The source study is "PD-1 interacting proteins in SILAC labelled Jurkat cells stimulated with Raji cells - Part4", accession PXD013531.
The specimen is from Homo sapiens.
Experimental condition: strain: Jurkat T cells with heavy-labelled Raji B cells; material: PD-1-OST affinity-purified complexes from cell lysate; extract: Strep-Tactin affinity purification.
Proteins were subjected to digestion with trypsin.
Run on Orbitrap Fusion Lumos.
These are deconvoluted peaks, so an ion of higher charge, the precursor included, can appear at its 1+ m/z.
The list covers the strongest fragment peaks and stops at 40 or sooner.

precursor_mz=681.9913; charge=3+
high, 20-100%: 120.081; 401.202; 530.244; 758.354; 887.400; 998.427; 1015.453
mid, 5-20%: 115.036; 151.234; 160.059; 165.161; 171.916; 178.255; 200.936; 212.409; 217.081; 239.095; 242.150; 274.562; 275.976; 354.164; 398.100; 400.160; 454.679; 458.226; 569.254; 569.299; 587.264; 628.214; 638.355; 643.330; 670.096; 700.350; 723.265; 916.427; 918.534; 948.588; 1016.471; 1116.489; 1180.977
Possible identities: {"ELESQISELQEDLESER[+10.0083]": 0.99}
Modified residues: a heavy SILAC label on R17 | Molecular formula: C77[13C]6H136N18[15N]4O37 | Backbone bonds with an ion: 9 of 16 | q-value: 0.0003 | Protein match: Myosin-9 (MYH9, P35579) | Position in protein: 1108-1124 | Observed mass: 2042.952 Da
Peak annotations: 217.08 is internal ES, 242.15 is internal QI, 354.16 is b3-H2O, 401.20 is y3, 458.23 is internal LESQ, 530.24 is y4, 569.25 is b5-H2O, 587.26 is b5, 643.33 is y5, 700.35 is b6, 758.35 is y6, 887.40 is y7, 916.43 is b8, 998.43 is y8-NH3, 1015.45 is y8